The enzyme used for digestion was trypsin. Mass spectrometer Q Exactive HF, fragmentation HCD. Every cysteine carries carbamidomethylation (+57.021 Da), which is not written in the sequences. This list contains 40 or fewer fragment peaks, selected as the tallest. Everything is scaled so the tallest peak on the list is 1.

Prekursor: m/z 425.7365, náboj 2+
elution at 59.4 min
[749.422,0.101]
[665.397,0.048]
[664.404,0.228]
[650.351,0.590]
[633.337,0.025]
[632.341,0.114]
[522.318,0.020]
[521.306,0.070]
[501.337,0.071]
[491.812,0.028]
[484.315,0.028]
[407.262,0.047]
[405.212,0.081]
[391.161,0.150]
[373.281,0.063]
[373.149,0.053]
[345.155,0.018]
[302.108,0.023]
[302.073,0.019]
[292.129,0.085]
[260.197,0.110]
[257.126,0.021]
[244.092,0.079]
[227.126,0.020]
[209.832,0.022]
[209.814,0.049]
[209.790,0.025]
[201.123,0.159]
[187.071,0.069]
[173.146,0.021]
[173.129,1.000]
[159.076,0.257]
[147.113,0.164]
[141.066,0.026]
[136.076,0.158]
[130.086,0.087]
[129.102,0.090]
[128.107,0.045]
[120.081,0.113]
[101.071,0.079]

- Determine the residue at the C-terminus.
  K = lysine.

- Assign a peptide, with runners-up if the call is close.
  TVENFLK (prob. 0.99)

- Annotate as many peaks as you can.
  a2 (173.129); y5 (650.351); y1 (147.113); b2 (201.123); int ENF (391.161); y5-18 (632.341); F immonium (120.081); y2 (260.197); y6 (749.422); y1-18 (129.102); y1-17 (130.086); int EN (244.092); y4 (521.306); int ENF-18 (373.149); y3 (407.262)

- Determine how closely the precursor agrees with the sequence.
  Calculated m/z: 425.7371; error: -1.4 ppm.

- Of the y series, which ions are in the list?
  y1, y2, y3, y4, y5 and y6.